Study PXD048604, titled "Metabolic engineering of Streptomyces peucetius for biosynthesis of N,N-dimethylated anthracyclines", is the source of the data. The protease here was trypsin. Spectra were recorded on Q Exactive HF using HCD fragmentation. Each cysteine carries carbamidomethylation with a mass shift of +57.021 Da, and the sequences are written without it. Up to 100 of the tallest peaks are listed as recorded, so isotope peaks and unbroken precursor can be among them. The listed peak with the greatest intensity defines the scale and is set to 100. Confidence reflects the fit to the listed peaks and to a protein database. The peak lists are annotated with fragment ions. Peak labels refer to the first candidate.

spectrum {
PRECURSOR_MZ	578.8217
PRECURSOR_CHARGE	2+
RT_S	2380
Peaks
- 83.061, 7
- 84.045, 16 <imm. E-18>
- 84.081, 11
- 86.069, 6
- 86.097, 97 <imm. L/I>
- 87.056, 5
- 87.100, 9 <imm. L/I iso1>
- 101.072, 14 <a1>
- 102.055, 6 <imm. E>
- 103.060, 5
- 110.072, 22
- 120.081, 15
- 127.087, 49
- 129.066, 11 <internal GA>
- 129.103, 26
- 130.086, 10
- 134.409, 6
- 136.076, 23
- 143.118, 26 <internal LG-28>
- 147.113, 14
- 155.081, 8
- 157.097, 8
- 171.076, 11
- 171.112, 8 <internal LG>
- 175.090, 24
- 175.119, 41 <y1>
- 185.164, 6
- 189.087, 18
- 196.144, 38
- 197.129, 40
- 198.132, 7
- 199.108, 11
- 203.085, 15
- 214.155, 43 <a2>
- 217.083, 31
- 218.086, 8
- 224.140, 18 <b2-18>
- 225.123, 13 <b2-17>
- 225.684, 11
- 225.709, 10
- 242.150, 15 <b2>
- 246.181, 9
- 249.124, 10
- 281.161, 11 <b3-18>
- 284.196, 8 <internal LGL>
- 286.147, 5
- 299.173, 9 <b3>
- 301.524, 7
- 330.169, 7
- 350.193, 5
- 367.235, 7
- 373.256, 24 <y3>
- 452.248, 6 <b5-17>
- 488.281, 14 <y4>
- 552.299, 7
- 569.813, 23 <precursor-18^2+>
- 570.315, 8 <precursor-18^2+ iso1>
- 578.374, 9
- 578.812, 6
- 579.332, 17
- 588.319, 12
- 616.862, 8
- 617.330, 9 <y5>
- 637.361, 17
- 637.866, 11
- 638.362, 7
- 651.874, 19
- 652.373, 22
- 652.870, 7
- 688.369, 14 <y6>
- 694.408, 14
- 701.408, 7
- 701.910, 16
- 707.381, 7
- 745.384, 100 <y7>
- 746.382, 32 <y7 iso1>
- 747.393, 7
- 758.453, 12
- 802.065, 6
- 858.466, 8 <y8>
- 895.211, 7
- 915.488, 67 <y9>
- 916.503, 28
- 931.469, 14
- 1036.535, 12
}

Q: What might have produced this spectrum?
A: QLGLGAEDVVR [almost certain]